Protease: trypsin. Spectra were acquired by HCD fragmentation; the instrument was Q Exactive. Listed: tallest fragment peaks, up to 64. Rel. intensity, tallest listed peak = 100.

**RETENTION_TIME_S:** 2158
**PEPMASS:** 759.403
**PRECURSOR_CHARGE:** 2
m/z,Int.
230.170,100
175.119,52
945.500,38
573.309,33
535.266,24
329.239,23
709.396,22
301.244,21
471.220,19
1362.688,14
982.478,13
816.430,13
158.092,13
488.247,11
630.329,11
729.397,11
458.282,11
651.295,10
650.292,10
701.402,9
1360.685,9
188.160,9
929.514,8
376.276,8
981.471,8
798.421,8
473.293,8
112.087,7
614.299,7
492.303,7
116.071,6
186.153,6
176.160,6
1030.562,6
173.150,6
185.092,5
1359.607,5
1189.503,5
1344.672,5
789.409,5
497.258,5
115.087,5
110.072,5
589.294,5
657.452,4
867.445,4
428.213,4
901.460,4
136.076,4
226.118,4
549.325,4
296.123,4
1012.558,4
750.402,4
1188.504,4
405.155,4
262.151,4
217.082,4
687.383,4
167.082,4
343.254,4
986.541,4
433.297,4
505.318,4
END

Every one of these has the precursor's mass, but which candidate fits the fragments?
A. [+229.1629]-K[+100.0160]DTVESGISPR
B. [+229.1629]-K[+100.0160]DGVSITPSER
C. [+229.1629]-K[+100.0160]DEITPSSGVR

Option B. Matched b and y fragment ions: 4 for A, 12 for B and 4 for C.

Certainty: 0.90
Assigned peaks: R-NH3 immonium = 112.087, y(1)-NH3 = 158.092, y(1) = 175.119, intact tag = 230.170, b(1) = 458.282, y(4)-NH3 = 471.220, y(4) = 488.247, b(2) = 573.309, y(5) = 589.294, b(3) = 630.329, a(4) = 701.402, b(4) = 729.397, prec-H2O²⁺ = 750.402, y(7) = 789.409, b(5)-H2O = 798.421, b(5) = 816.430, b(6) = 929.514, y(9) = 945.500, b(7)-H2O = 1012.558, b(7) = 1030.562